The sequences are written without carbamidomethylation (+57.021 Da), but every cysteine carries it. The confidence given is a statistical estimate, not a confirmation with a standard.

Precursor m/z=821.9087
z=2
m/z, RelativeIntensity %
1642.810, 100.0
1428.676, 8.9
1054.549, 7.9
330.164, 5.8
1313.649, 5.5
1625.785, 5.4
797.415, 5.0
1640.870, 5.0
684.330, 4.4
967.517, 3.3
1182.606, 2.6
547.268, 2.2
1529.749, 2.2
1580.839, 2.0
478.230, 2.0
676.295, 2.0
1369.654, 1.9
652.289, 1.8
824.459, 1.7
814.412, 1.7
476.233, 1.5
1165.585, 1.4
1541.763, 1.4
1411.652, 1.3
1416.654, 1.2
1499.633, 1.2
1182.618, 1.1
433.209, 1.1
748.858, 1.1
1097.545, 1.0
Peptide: TLDMQSGIIHAAEEK [almost certain]
Modifications: none; Monoisotopic mass: 1641.8032 Da; Precursor mass error: -0.2 ppm; Share of listed intensity explained: 84%; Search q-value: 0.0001; Protein: 26S proteasome non-ATPase regulatory subunit 11 (Psmd11, Q8BG32); Taxon: Mus musculus; Order not shown by the fragments: G7-I8, A12-E14
Assignments: y4 (476.23), y5 (547.27), y6 (684.33), y7 (797.42), y9 (967.52), y10 (1054.55), y11 (1182.61), y12 (1313.65), y13 (1428.68), y14 (1541.76), b3 (330.16), b6 (676.30), b14++ (748.86), y11-NH3 (1165.59), y13-NH3 (1411.65), precursor (1642.81)

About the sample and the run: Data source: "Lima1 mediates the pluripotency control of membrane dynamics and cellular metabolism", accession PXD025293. This sample is of Mus musculus origin. Sample details: treatment: proximity-dependent biotinylation of Lima1 interactors; extract: anti-biotin antibody enrichment of biotinylated peptides. The digestion used trypsin. Instrument: timsTOF Pro. Fragments with a clear isotope pattern were recalculated as singly charged ions.